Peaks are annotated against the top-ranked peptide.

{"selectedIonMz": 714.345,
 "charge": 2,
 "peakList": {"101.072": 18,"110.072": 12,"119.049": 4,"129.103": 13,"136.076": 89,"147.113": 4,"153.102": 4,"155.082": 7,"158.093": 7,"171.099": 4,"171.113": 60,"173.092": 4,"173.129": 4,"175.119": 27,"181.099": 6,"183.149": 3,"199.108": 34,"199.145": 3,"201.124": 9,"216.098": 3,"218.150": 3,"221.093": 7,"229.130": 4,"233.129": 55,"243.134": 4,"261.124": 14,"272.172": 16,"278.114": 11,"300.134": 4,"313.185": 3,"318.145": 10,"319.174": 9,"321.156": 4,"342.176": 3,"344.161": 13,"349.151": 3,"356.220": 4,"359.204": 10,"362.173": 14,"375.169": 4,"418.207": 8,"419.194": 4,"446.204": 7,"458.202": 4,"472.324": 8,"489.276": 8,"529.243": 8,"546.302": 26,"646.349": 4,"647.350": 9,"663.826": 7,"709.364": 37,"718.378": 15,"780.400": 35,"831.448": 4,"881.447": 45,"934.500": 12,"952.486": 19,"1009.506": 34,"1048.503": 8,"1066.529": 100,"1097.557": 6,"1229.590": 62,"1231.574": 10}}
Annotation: {"175.119": "y1", "319.174": "y3", "489.276": "y5", "546.302": "y6", "709.364": "y7", "780.400": "y8", "881.447": "y9", "952.486": "y10", "1009.506": "y11", "1066.529": "y12", "1229.590": "y13", "663.826": "y14++", "199.108": "b2", "362.173": "b3", "419.194": "b4", "158.093": "y1-NH3", "181.099": "b2-H2O", "344.161": "b3-H2O", "458.202": "b5-H2O", "529.243": "b6-H2O", "171.113": "a2", "155.082": "int(AT-H2O)", "173.092": "int(AT)", "221.093": "int(YG)", "233.129": "int(PY-CO)", "261.124": "int(PY)", "278.114": "int(YGG)", "318.145": "int(PYG)", "349.151": "int(YGGA)", "375.169": "int(PYGG)", "446.204": "int(PYGGA)", "136.076": "immonium Y"}
Call: TPYGGATAYGGIGSR
Probability: 99%
Chemical formula: C62H94N18O21 | Explained intensity: 78% | Bonds covered: 12 of 14 | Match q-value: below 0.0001 | Source protein: Transcription elongation factor spt5 (trf-3, Q7S3C4) | Protein positions: 896-910 | Species: Neurospora crassa | Precursor neutral mass: 1426.675 Da | Stretches of unproven order: G11-I12, G13-S14

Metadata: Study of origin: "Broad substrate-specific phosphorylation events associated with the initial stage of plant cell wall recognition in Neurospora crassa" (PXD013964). Sample: Neurospora crassa. Conditions of this sample: strain: FGSC 2489; genotype: wild type; medium: Vogel's salts, pre-grown on 2% sucrose; treatment: D-galacturonic acid + L-rhamnose; dose: 1 mM each; time: 2 minute. Proteins were digested with trypsin. The experiment used Q Exactive as its mass spectrometer.